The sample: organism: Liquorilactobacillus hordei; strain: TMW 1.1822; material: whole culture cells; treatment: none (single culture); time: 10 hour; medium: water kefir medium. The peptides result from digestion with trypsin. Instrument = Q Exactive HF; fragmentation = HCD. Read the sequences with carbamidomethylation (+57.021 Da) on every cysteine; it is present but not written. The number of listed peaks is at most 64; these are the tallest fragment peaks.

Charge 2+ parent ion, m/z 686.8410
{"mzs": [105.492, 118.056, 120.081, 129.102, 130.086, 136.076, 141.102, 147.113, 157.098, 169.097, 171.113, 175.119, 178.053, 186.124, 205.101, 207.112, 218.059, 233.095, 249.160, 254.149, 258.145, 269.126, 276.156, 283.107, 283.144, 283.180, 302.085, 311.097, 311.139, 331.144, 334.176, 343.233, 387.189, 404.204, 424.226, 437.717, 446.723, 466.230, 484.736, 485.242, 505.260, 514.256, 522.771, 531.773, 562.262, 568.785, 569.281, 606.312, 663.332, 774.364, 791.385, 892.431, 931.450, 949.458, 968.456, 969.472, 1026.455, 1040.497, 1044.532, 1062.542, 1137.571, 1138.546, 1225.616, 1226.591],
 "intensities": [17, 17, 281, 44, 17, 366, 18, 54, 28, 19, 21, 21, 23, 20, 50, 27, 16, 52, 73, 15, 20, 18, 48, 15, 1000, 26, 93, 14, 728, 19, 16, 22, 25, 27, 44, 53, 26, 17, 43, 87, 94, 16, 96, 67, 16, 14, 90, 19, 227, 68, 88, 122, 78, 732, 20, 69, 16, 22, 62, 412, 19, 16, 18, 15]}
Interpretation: FYIGTQGTTQEK
How sure: confident
Close rivals: none close
PTMs: none; Theoretical neutral mass: 1371.6670 Da; Error: +0.3 ppm; Share of listed intensity explained: 83%; Source protein: Phosphoglucomutase (BSQ49_03095, A0A3Q8C8Z5); Residues: 546-557; Protein's organism: Liquorilactobacillus hordei
Annotated peaks: y1 (147.11) | y2 (276.16) | y4 (505.26) | y5 (606.31) | y6 (663.33) | y7 (791.39) | y8 (892.43) | y8^2 (446.72) | y9 (949.46) | y10 (1062.54) | y10^2 (531.77) | y11 (1225.62) | b2 (311.14) | b3 (424.23) | b9 (969.47) | b11 (1226.59) | y1-H2O (129.10) | y1-NH3 (130.09) | y2-H2O (258.15) | y3-NH3 (387.19) | y7-NH3 (774.36) | y8-H2O^2 (437.72) | y9-H2O (931.45) | y9-H2O^2 (466.23) | y10-H2O (1044.53) | y10-H2O^2 (522.77) | a2 (283.14) | int(IG) (171.11) | int(YIG) (334.18) | immonium F (120.08) | immonium Y (136.08)